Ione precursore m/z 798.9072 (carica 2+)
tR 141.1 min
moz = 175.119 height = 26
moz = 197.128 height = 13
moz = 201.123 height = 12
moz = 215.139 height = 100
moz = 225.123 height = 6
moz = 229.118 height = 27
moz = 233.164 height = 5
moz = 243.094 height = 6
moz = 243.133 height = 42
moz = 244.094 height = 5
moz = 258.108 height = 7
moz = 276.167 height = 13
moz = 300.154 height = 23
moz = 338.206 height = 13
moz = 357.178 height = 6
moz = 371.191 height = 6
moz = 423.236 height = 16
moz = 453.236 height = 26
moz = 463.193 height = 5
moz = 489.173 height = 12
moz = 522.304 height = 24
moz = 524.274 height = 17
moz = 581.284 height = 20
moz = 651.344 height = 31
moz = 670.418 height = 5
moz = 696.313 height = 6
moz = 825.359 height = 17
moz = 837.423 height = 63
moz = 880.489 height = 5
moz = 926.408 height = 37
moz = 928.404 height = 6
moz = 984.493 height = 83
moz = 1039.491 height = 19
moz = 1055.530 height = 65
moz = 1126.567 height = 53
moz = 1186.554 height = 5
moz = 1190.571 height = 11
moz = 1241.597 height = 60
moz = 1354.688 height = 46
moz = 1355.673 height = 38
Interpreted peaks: y1+ at 175.119, y2+ at 276.167, y3+ at 423.236, y4+ at 522.304, y5+ at 651.344, y6+ at 837.423, y7+ at 984.493, y8+ at 1055.530, y9+ at 1126.567, y10+ at 1241.597, y11+ at 1354.688, b2+ at 243.133, b2-H2O+ at 225.123, b3-H2O+ at 338.206, b4-H2O+ at 453.236, b5-H2O+ at 524.274, a2+ at 215.139, int(LD-CO) at 201.123, int(LD) at 229.118, int(DAA) at 258.108, int(LDA) at 300.154, int(LDAA) at 371.191
Possible identities:
- EILDAAFWEVFTR (0.99)
Modifications: none
Precursor mass error: +0.9 ppm
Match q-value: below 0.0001
Precursor neutral mass: 1595.800 Da

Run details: Sample details: organism: Bdellovibrio bacteriovorus; material: cells; extract: whole cell extract; method: Q Exactive, HCD, 120 min gradient. Digest: trypsin. Fragmentation = HCD.